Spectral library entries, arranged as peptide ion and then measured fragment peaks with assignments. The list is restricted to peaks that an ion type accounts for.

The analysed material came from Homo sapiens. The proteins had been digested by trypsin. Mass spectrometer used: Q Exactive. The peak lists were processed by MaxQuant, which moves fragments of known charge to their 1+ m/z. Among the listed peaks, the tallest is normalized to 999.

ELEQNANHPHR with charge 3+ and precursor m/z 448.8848
175.118 366 y1
215.138 415 a2
225.123 194 b2-H2O
273.646 60 y4 2+
312.176 67 y2
366.188 69 y6 2+
409.232 999 y3
414.697 71 y7-NH3 2+
423.210 294 y7 2+
546.290 227 y4
660.333 95 y5
956.451 402 y8-NH3
1084.501 604 y9-H2O
1102.512 311 y9
Posterior probability: 99%

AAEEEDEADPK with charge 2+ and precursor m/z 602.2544
143.081 325 b2
147.113 349 y1
226.154 71 y2-H2O
244.165 999 y2
272.123 105 b3
359.193 64 y3
559.277 58 y5
674.299 229 y6
803.341 216 y7
932.379 383 y8
1061.429 358 y9
Posterior probability: 99%

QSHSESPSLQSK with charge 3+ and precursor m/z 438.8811
147.112 113 y1
185.092 107 int(SP)
199.071 80 b2-NH3
225.098 107 int(SH)
234.145 294 y2
319.629 87 b6-H2O 2+
330.189 790 y6 2+
335.147 99 b3-H2O
336.128 224 b3-NH3
344.193 118 y3-H2O
345.177 158 y3-NH3
362.203 130 y3
423.164 305 b4-NH3
426.232 94 int(PSLQ)
475.289 332 y4
552.204 278 b5-NH3
562.318 981 y5
638.248 132 b6-H2O
639.238 348 b6-NH3
656.263 150 b6
659.370 999 y6
Posterior probability: 99%